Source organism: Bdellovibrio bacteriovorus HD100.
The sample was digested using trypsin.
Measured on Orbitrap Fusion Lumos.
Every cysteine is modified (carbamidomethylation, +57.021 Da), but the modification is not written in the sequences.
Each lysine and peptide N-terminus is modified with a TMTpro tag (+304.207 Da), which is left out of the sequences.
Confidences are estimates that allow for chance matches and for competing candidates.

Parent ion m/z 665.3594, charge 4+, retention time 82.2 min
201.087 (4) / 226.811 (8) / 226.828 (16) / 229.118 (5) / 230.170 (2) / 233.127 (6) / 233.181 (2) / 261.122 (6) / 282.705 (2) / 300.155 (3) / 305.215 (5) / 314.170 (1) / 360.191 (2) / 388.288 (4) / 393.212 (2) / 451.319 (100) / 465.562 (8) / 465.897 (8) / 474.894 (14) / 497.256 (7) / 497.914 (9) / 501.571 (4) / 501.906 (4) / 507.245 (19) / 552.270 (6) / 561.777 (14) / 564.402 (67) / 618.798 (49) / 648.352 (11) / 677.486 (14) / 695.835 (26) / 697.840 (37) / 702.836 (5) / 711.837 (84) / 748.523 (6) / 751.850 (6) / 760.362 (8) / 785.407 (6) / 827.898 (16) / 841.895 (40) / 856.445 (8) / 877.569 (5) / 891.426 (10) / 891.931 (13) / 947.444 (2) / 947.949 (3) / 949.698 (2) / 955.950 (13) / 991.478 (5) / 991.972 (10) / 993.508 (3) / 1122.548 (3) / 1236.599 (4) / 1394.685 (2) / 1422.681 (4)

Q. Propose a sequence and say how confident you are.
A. DLDHAHENWPYVEALLK (0.99)

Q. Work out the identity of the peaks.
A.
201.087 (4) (int. EA) / 226.811 (8) (?) / 226.828 (16) (?) / 229.118 (5) (int. LD) / 230.170 (2) (?) / 233.127 (6) (int. PY-CO) / 233.181 (2) (?) / 261.122 (6) (int. PY) / 282.705 (2) (y2 2+) / 300.155 (3) (int. VEA) / 305.215 (5) (intact tag) / 314.170 (1) (int. EAL) / 360.191 (2) (int. PYV) / 388.288 (4) (?) / 393.212 (2) (b4 2+) / 451.319 (100) (y1) / 465.562 (8) (?) / 465.897 (8) (?) / 474.894 (14) (b9 3+) / 497.256 (7) (b6 2+) / 497.914 (9) (?) / 501.571 (4) (?) / 501.906 (4) (?) / 507.245 (19) (b10 3+) / 552.270 (6) (?) / 561.777 (14) (b7 2+) / 564.402 (67) (y2) / 618.798 (49) (b8 2+) / 648.352 (11) (b3) / 677.486 (14) (y3) / 695.835 (26) (?) / 697.840 (37) (?) / 702.836 (5) (b9-H2O 2+) / 711.837 (84) (b9 2+) / 748.523 (6) (y4) / 751.850 (6) (b10-NH3 2+) / 760.362 (8) (b10 2+) / 785.407 (6) (b4) / 827.898 (16) (?) / 841.895 (40) (b11 2+) / 856.445 (8) (b5) / 877.569 (5) (y5) / 891.426 (10) (b12 2+) / 891.931 (13) (b12 2+ isotope) / 947.444 (2) (b13-NH3 2+) / 947.949 (3) (b13-NH3 2+ isotope) / 949.698 (2) (?) / 955.950 (13) (b13 2+) / 991.478 (5) (b14 2+) / 991.972 (10) (b14 2+ isotope) / 993.508 (3) (b6) / 1122.548 (3) (b7) / 1236.599 (4) (b8) / 1394.685 (2) (?) / 1422.681 (4) (?)

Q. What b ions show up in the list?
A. b3, b4, b5, b6, b7, b8, b9, b10, b11, b12, b13 and b14.

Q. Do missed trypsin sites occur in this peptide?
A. Count: 0.

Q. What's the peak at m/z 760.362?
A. That peak, m/z 760.362, is b10 2+: the first 10 residues (DLDHAHENWP), charge 2+.

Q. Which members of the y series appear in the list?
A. y1, y2, y3, y4 and y5.